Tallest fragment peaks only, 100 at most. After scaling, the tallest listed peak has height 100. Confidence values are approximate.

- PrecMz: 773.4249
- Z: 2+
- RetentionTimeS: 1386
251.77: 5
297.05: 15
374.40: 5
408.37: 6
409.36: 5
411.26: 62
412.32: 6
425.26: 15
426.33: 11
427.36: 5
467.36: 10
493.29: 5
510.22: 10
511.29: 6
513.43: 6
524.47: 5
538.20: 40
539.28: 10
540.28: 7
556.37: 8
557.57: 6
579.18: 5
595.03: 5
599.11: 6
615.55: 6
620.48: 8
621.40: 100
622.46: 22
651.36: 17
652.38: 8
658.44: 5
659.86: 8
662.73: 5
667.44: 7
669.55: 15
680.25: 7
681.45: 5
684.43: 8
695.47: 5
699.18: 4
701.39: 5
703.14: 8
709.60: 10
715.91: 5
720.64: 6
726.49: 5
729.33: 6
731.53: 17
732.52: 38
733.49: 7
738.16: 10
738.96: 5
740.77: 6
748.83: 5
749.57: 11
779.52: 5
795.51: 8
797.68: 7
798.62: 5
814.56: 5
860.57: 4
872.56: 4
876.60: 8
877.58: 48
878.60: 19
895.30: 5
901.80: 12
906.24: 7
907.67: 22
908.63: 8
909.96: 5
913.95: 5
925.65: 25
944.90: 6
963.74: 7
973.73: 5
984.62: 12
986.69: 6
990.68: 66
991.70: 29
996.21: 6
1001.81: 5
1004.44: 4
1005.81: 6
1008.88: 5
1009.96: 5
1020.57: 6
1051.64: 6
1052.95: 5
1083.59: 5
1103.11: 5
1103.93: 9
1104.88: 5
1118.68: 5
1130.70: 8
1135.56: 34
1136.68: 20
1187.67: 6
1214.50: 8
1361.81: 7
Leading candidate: EGQQILQQPLPER[+10.0083]
Match probability: 0.99
Other candidates: none found
PTMs: a heavy SILAC label on R13
Formula: C60[13C]6H110N16[15N]4O22
Calculated mass: 1544.8186 Da
Precursor mass error: +10.7 ppm
Explained intensity: 61%
Backbone bonds with an ion: 8 of 12
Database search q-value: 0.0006
Source protein: Nuclear mitotic apparatus protein 1 (Numa1, E9Q7G0)
Precursor neutral mass: 1544.835 Da
Matched peaks:
297.05	b3-H2O or y2-NH3
411.26	y3
412.32	y3 iso1
425.26	b4-H2O
524.47	y4
538.20	b5-H2O
556.37	b5
621.40	y5
622.46	y5 iso1
651.36	b6-H2O
669.55	b6
731.53	y6-H2O
732.52	y6-NH3
733.49	y6-NH3 iso1
749.57	y6
779.52	b7-H2O
797.68	b7
860.57	y7-NH3
877.58	y7
878.60	y7 iso1
907.67	b8-H2O
925.65	b8
973.73	y8-NH3
990.68	y8
991.70	y8 iso1
1103.93	y9
1104.88	y9 iso1
1118.68	b10-NH3
1135.56	b10
1136.68	b10 iso1
1361.81	b12

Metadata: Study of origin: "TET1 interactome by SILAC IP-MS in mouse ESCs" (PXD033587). Taxonomy: Mus musculus. Recorded for this sample: material: embryonic stem cells; silac mix: empty vector IP (light) vs Tet1 FLAG IP (heavy). Cleaved with trypsin. How were the spectra acquired? On LTQ Orbitrap Velos, using CID. Fragment masses are of low resolution, good to about 0.5 m/z.